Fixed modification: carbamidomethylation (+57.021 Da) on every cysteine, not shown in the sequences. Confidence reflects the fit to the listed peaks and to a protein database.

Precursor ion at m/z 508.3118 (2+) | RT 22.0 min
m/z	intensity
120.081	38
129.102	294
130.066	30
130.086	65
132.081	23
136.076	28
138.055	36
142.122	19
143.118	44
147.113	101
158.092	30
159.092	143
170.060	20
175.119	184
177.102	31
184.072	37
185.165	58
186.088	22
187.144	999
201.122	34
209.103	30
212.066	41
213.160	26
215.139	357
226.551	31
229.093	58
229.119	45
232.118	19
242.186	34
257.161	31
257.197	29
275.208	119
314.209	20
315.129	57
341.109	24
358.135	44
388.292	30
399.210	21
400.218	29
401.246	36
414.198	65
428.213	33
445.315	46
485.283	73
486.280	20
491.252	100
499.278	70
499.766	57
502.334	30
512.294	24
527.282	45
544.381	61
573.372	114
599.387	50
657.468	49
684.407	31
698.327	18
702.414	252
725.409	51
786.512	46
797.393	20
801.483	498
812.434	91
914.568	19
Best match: TLVEANIKK, 99%
Modified residues: none | Share of listed intensity explained: 66% | Cleavages seen: 8 of 8 | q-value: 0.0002 | Taxon: Fervidobacterium pennivorans
Ion assignments: 129.102: y1-H2O, 130.086: y1-NH3, 147.113: y1, 158.092: int. AN-CO, 185.165: int. LV-CO, 186.088: int. AN, 187.144: a2, 201.122: int. VE-CO, 213.160: int. LV, 215.139: b2, 229.119: int. VE, 242.186: int. IK, 257.197: y2-H2O, 275.208: y2, 314.209: b3, 315.129: int. EAN, 388.292: y3, 401.246: y7++, 414.198: int. VEAN, 428.213: int. EANI, 502.334: y4, 573.372: y5, 684.407: y6-H2O, 702.414: y6, 801.483: y7, 914.568: y8

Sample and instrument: The sample analysed here came from Fervidobacterium pennivorans DSM 9078. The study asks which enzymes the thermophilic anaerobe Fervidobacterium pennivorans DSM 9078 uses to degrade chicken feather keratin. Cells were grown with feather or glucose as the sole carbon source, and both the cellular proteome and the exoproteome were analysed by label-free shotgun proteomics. Experimental condition: strain: DSM 9078; genome: CP003260. Protease for the digest: trypsin. The instrument used was Orbitrap Exploris 480.